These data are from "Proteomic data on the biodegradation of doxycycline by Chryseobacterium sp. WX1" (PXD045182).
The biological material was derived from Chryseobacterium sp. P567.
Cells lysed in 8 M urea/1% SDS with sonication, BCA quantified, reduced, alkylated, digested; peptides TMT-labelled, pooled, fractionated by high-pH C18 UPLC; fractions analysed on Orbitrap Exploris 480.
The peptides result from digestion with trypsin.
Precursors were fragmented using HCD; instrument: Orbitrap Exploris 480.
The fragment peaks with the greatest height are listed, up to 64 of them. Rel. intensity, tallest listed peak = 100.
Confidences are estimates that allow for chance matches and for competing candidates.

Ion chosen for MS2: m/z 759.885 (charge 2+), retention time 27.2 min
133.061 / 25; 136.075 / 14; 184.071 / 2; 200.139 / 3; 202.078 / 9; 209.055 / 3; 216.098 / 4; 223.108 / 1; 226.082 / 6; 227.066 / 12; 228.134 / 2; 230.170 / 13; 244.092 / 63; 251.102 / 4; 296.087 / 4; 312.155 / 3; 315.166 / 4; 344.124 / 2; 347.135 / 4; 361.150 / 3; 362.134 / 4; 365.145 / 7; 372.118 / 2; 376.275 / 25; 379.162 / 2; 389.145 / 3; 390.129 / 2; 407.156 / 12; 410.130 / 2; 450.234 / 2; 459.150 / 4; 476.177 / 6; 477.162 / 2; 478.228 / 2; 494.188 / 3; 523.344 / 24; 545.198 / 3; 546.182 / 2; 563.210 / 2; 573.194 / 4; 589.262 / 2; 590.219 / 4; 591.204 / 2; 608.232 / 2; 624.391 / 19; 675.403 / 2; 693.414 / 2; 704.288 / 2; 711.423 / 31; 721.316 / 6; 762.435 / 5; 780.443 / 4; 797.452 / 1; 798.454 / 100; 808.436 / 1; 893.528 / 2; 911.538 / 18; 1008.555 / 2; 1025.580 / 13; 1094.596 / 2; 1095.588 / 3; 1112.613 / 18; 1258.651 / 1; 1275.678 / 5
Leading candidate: DQYSNISSTFK[+229.1629] [confident]
Modifications: a TMT 6/10/11-plex tag on K11
Order taken from the database: D1-Q2
Peak annotations: 376.28: y(1), 523.34: y(2), 624.39: y(3), 711.42: y(4), 798.45: y(5), 911.54: y(6), 1025.58: y(7), 1112.61: y(8), 1275.68: y(9), 244.09: b(2), 407.16: b(3), 494.19: b(4), 608.23: b(5), 721.32: b(6), 693.41: y(4)-H2O, 780.44: y(5)-H2O, 893.53: y(6)-H2O, 1008.56: y(7)-NH3, 1094.60: y(8)-H2O, 1095.59: y(8)-NH3, 1258.65: y(9)-NH3, 226.08: b(2)-H2O, 227.07: b(2)-NH3, 389.15: b(3)-H2O, 390.13: b(3)-NH3, 476.18: b(4)-H2O, 477.16: b(4)-NH3, 590.22: b(5)-H2O, 591.20: b(5)-NH3, 704.29: b(6)-NH3, 216.10: a(2), 379.16: a(3), 200.14: int. NI-CO, 223.11: int. YS-CO, 228.13: int. NI, 251.10: int. YS, 315.17: int. SNI, 347.14: int. YSN-H2O, 365.15: int. YSN, 478.23: int. YSNI, 136.08: immonium Y, 230.17: whole tag